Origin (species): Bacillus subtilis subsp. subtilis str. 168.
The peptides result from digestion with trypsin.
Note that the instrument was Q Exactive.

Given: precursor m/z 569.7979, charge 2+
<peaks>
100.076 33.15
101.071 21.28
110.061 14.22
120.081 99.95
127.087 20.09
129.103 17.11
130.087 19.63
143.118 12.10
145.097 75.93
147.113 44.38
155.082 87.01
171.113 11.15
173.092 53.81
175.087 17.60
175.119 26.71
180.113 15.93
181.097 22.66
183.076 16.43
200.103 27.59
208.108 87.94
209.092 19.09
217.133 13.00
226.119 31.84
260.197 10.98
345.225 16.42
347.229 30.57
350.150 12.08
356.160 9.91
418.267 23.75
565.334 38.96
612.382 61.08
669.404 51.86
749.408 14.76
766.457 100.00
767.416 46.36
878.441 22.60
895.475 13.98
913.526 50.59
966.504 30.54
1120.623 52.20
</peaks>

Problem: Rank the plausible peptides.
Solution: ATAQW[Oxidation]FASIK - 0.90

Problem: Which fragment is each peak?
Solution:
- 147.113: y1 +K
- 260.197: y2 +I
- 347.229: y3 +S
- 418.267: y4 +A
- 565.334: y5 +F
- 767.416: y6 +W[Oxidation]
- 895.475: y7 +Q
- 966.504: y8 +A
- 173.092: b2 +AT
- 129.103: y1-H2O
- 130.087: y1-NH3
- 749.408: y6-H2O
- 878.441: y7-NH3
- 155.082: b2-H2O
- 226.119: b3-H2O
- 145.097: a2
- 200.103: int AQ
- 350.150: int W[Oxidation]F
- 101.071: Imm-Q
- 120.081: Imm-F

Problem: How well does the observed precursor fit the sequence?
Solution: With a calculated m/z of 569.7982, the error comes to -0.5 ppm.

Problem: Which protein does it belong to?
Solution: Isoleucine--tRNA ligase (ileS, Q45477), residues 407 to 416.

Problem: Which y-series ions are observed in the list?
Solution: y1, y2, y3, y4, y5, y6, y7 and y8.

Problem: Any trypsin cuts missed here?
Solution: There are none.